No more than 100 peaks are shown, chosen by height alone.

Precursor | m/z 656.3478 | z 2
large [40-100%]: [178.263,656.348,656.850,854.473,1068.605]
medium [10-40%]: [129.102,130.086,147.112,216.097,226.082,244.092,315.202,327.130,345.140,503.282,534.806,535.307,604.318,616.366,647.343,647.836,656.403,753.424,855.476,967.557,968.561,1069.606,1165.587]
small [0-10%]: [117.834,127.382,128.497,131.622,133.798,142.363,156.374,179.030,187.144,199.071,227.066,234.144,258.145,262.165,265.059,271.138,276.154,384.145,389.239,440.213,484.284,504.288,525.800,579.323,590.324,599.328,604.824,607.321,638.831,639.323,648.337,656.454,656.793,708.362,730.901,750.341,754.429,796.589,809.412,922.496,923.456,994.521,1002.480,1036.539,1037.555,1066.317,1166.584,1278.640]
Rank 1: NETLTHLNLEK (secure)
Mods: none | Molecular formula: C56H94N16O20 | Mass error: -1.5 ppm | Matched intensity: 71% | Bond coverage: 10 of 10 | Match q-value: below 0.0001 | Protein: Protein FAM162A (FAM162A, A0A8I5N7C8) | Residues: 208-218
Matched peaks:
m/z 129.102: y1-18
m/z 130.086: y1-17
m/z 147.112: y1
m/z 216.097: a2
m/z 226.082: b2-18
m/z 227.066: b2-17
m/z 244.092: b2
m/z 258.145: y2-18
m/z 276.154: y2
m/z 327.130: b3-18
m/z 345.140: b3
m/z 389.239: y3
m/z 440.213: b4-18
m/z 484.284: y8(2+)
m/z 503.282: y4
m/z 504.288: y4 M+1
m/z 525.800: y9-18(2+)
m/z 534.806: y9(2+)
m/z 535.307: y9(2+) M+1
m/z 590.324: y10-18(2+)
m/z 599.328: y10(2+)
m/z 616.366: y5
m/z 647.343: precursor-18(2+)
m/z 647.836: precursor-17(2+)
m/z 648.337: precursor-17(2+) M+1
m/z 656.348: precursor(2+)
m/z 753.424: y6
m/z 754.429: y6 M+1
m/z 809.412: b7
m/z 854.473: y7
m/z 855.476: y7 M+1
m/z 923.456: b8
m/z 967.557: y8
m/z 968.561: y8 M+1
m/z 1036.539: b9
m/z 1068.605: y9
m/z 1069.606: y9 M+1
m/z 1165.587: b10
m/z 1166.584: b10 M+1

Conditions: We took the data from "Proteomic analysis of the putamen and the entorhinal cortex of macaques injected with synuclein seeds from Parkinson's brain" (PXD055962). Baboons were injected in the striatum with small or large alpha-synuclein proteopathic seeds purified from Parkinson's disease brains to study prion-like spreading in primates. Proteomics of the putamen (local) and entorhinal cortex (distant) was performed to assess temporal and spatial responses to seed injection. Protein cleavage by trypsin. Acquisition: HCD on Orbitrap Fusion Lumos.